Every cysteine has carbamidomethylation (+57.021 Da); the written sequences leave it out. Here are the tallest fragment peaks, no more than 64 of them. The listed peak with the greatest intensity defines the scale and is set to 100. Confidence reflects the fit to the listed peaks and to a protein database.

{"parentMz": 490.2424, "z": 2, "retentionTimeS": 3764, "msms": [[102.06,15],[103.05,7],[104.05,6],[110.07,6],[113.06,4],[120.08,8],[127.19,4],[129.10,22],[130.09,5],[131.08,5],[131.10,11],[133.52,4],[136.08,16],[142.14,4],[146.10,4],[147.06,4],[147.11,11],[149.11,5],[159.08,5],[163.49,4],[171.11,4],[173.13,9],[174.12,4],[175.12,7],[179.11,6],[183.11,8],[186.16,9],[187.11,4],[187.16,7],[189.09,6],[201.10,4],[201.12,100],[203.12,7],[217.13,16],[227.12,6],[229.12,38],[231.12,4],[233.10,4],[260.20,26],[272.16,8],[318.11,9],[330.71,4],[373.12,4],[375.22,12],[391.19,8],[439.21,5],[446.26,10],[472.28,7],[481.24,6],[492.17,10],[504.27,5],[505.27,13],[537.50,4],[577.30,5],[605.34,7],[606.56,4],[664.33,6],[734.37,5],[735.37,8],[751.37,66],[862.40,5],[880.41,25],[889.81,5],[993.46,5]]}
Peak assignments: [(147.11, "y1"), (260.20, "y2"), (375.22, "y3"), (446.26, "y4"), (577.30, "y5"), (664.33, "y6"), (751.37, "y7"), (880.41, "y8"), (229.12, "b2"), (129.10, "y1-18"), (130.09, "y1-17"), (862.40, "y8-18"), (201.12, "a2"), (318.11, "int(MAD)"), (102.06, "imm(E)"), (104.05, "imm(M)")]
First choice: VESSMADLK
Assignment confidence: almost certain
Molecular formula: C40H70N10O16S
Calculated mass: 978.4692 Da
Precursor error: +1.1 ppm
Intensity explained: 54%
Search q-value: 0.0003
Protein: Major facilitator superfamily (MFS) profile domain-containing protein (LOC112277325, A9SWL4)
Residues: 312-320
Species: Physcomitrium patens
Precursor neutral mass: 978.470 Da
Residues the ladder does not order: none

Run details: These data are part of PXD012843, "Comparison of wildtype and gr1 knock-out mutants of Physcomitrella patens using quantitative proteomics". The specimen is from Physcomitrium patens. Sample details: material: protonema; treatment: high light; time: 1 h; mixed genotypes: wild type background (plastid roGFP2 sensor line) and gr1 knockout. enzyme=trypsin. Mass spectrometer: Q Exactive. Fragmentation method: HCD.